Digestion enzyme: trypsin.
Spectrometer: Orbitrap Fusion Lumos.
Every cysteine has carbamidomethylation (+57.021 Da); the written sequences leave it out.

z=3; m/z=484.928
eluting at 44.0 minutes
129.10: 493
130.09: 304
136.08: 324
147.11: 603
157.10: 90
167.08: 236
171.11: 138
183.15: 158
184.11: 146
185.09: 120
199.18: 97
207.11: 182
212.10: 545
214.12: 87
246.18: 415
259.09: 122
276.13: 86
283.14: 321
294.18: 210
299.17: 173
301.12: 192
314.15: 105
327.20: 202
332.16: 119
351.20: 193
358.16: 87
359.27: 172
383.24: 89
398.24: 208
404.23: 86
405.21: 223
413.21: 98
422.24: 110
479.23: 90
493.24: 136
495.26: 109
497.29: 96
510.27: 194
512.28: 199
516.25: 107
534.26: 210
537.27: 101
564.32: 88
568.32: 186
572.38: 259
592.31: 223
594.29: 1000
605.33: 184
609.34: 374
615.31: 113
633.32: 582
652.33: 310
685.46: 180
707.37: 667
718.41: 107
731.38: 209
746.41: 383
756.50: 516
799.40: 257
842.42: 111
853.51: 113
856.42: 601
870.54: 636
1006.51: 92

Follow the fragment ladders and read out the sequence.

Since the precursor at m/z 484.928 has charge 3+, its neutral mass is 1451.762 Da.

y ions: C-terminus first, starting mass water plus a proton (19.018):
y1 147.11: +128.09 = K
y2 294.18: +147.07 = F
y3 422.24: +128.06 = Q
y4 537.27: +115.03 = D
y5 594.29: +57.02 = G
y6 707.37: +113.08 = L/I
Delta mass, final y ion to intact peptide (MH+): 745.40 = residues left unassigned

b series read N-terminus first; origin at a proton (1.007):
b(n) 405.21: +404.20 = residues left unassigned
b(n) 534.26: +129.05 = E
b(n) 633.32: +99.06 = V
b(n) 746.41: +113.09 = L/I

What the steps support is [404.20 Da]EVLLGDQFK; they leave the rest open. L = Leu or Ile.

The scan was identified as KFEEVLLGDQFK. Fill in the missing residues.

- KFE: calculated 404.206, observed 404.20
Calculated mass 1451.766 Da; observed 1451.762 Da.

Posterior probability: 99%
Peak identities: [(129.10, "y1-H2O"), (130.09, "y1-NH3"), (147.11, "y1"), (294.18, "y2"), (301.12, "internal-GDQ"), (358.16, "internal-EEV"), (404.23, "y3-H2O"), (405.21, "b3"), (422.24, "y3"), (516.25, "b4-H2O"), (534.26, "b4"), (537.27, "y4"), (594.29, "y5"), (605.33, "a5"), (615.31, "b5-H2O"), (633.32, "b5"), (707.37, "y6"), (718.41, "a6"), (746.41, "b6")]